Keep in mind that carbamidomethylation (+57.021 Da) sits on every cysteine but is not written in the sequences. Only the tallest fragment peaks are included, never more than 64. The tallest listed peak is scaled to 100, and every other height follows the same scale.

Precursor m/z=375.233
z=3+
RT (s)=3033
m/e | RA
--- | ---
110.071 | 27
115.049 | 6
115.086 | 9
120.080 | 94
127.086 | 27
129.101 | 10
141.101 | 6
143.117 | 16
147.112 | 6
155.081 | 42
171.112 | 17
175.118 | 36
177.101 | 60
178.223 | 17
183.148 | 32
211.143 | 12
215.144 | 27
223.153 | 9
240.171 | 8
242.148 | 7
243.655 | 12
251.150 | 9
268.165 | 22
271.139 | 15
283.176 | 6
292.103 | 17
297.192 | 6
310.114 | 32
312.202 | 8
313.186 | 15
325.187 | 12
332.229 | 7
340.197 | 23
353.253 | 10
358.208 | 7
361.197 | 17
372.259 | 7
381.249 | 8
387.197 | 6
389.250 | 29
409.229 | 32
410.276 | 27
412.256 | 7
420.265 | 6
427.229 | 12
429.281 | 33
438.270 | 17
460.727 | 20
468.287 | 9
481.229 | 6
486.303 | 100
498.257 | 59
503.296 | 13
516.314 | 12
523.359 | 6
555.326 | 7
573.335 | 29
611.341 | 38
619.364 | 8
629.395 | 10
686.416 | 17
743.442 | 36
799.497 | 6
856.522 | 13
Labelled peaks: y1 +K = 147.11, y2 +K[+114.0429] = 389.25, y3 +P = 486.30, y3^2 = 243.66, y4 +S = 573.34, y5 +L = 686.42, y6 +G = 743.44, y7 +L = 856.52, b2 +IG = 171.11, b3 +P = 268.17, b4 +L = 381.25, b5 +G = 438.27, y1-18 = 129.10, y4-18 = 555.33, y8-18^2 = 468.29, a2 = 143.12, a3 = 240.17, a4 = 353.25, a5 = 410.28, int. GPLG = 325.19, int. SPK[+114.0429] = 427.23
Suggested sequence: IGPLGLSPK[+114.0429]K
Confidence in the match: 0.99
Competing matches: n/a
Mods: a diglycine remnant of ubiquitin on K9; Intensity explained: 33%; Bonds covered: 8 of 9; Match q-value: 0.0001; Protein's organism: Homo sapiens; Neutral mass: 1122.677 Da

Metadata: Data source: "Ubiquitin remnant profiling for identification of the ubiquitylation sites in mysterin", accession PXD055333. The sample comes from Homo sapiens. Sample conditions: strain: HEK293T; material: cells; genotype: mysterin wild type overexpression; extract: K-ε-GG ubiquitin remnant peptide enrichment. Protein cleavage by trypsin. Spectra from Orbitrap Fusion Lumos, fragmentation method HCD.